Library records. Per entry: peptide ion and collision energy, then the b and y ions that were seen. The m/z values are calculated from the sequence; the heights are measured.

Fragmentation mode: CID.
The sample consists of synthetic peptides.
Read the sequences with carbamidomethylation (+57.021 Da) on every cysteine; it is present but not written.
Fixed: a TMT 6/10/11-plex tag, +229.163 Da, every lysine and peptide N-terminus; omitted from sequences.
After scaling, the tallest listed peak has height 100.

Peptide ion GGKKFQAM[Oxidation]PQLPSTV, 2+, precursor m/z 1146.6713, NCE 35
403.219	4	y4
516.303	4	y5
702.950	17	b7++
741.414	22	y7
776.468	26	b8++
824.994	4	b9++
889.023	74	b10++
945.566	100	b11++
1037.608	9	b13++
1058.729	9	b4
1088.132	17	b14++
1205.797	9	b5
1333.856	13	b6
1404.893	17	b7
1551.928	30	b8
1890.124	4	b11

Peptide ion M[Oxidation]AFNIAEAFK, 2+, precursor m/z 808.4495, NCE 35
376.276	50	y1
523.344	50	y2
594.381	100	y3
1021.588	50	y7
1022.518	50	b7
1239.693	50	y9

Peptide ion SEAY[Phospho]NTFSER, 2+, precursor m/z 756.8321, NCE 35
304.162	14	y2
317.202	35	b1
391.194	49	y3
446.245	88	b2
498.695	2	y7++
517.282	26	b3
538.262	55	y4
598.735	2	y9++
639.310	27	y5
760.312	7	b4
874.355	44	b5
975.402	27	b6
996.382	16	y7
1067.419	100	y8
1122.471	38	b7
1196.462	10	y9
1209.503	7	b8
1338.545	52	b9

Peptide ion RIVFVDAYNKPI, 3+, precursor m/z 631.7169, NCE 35
229.155	13	y2
373.250	4	b4++
422.784	5	b5++
480.297	62	b6++
499.355	1	b2
515.816	25	b7++
574.829	3	y8++
586.413	9	y3
597.348	22	b8++
598.424	3	b3
654.369	26	b9++
700.456	12	y4
745.492	3	b4
832.998	100	b10++
844.561	3	b5
863.519	6	y5
934.556	19	y6
959.588	5	b6
1030.625	5	b7
1049.583	1	y7
1193.688	1	b8

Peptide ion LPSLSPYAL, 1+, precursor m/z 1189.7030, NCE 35
343.254	10	b1
440.307	2	b2
463.255	15	y4
527.339	15	b3
550.287	6	y5
640.423	39	b4
663.371	2	y6
727.455	100	b5
824.508	1	b6
847.456	76	y8
987.571	34	b7
1058.608	72	b8